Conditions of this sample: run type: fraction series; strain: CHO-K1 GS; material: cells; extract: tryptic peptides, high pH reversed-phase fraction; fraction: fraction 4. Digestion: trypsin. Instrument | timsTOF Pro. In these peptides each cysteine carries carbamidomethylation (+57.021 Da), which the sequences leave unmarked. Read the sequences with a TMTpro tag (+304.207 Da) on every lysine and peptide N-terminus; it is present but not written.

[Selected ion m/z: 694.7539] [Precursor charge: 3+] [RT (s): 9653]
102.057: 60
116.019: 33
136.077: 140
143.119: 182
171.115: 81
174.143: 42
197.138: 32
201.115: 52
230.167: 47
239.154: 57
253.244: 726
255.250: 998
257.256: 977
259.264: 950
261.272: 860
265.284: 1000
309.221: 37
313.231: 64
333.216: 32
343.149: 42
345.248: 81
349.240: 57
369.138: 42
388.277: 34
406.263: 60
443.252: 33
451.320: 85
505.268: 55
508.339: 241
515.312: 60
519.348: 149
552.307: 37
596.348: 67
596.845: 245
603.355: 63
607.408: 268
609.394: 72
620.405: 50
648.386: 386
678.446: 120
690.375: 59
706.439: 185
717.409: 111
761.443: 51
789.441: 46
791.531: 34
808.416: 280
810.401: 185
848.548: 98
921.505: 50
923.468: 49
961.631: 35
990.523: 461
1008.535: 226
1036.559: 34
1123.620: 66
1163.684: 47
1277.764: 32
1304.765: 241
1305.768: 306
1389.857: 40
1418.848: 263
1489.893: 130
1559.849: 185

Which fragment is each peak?
y1 +K = 451.320, y2 +G = 508.339, y3 +V = 607.408, y4 +A = 678.446, y5 +L = 791.531, y6 +G = 848.548, y7 +I = 961.631, b1 +T = 406.263, b2 +I = 519.348, b3 +E = 648.386, b4 +C = 808.416, b5 +I = 921.505, b6 +S = 1008.535, b6-H2O = 990.523, a3 = 620.405

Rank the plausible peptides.
1) TIECISLIGLAVGK (confidence 99%)